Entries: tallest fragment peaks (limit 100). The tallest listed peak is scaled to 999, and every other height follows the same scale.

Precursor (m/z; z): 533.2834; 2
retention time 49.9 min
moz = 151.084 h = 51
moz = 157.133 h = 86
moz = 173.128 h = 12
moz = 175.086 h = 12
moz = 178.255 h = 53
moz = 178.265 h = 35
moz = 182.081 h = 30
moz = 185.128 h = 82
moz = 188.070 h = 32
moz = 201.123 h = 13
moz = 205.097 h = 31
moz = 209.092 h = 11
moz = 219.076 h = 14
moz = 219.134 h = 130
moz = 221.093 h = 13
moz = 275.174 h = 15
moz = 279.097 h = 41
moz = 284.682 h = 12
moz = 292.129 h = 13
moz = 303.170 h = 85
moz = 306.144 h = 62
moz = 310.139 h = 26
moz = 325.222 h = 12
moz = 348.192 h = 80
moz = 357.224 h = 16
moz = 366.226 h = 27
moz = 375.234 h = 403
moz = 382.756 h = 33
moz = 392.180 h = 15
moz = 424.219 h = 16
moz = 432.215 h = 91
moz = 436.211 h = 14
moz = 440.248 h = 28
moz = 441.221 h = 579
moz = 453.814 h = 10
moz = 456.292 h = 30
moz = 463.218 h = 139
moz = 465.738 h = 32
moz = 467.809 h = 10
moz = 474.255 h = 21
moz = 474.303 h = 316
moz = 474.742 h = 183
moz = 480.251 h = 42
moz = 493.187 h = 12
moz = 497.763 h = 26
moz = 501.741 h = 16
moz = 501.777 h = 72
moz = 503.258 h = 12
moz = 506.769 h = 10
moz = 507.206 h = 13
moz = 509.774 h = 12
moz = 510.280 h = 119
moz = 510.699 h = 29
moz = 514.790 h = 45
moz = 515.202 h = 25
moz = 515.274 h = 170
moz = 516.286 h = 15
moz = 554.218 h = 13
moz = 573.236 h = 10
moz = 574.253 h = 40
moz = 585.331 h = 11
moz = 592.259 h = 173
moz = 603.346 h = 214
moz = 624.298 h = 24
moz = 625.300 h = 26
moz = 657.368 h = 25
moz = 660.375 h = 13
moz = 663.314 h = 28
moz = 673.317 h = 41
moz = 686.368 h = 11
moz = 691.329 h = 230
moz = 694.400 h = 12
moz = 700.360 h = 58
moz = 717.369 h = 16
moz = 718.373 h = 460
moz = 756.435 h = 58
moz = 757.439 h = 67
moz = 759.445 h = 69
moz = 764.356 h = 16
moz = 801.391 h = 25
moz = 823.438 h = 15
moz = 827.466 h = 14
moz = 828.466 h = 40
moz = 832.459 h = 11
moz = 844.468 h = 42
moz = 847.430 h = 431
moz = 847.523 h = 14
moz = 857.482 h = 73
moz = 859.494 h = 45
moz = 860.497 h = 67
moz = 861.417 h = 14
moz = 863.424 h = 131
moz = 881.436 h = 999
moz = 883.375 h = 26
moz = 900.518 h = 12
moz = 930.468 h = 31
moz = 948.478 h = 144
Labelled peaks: 219.134 (y2); 375.234 (y3); 474.303 (y4); 603.346 (y5); 718.373 (y6); 881.436 (y7); 441.221 (y7(2+)); 497.763 (y8(2+)); 185.128 (b2); 348.192 (b3); 463.218 (b4); 592.259 (b5); 691.329 (b6); 847.430 (b7); 424.219 (b7(2+)); 948.478 (b8); 474.742 (b8(2+)); 201.123 (y2-H2O); 357.224 (y3-H2O); 456.292 (y4-H2O); 585.331 (y5-H2O); 700.360 (y6-H2O); 863.424 (y7-H2O); 432.215 (y7-H2O(2+)); 574.253 (b5-H2O); 673.317 (b6-H2O); 930.468 (b8-H2O); 465.738 (b8-H2O(2+)); 157.133 (a2); 279.097 (YD internal); 392.180 (LYD internal); 507.206 (YDEV internal)
Sequence: ALYDEVRTV
Certainty: 99%
Modifications: none; Elemental formula: C47H76N12O16; Precursor mass error: +1.9 ppm; Bond coverage: 8 of 8; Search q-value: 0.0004; Species: Homo sapiens; Order not shown by the fragments: none

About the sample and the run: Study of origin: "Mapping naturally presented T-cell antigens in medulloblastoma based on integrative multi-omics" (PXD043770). This sample is of Homo sapiens origin. Sample conditions: material: brain tumor tissue; clinical group: medulloblastoma; extract: HLA class I immunoprecipitation (W6/32). Protease digestion: not performed. Measured on Orbitrap Fusion Lumos (CID).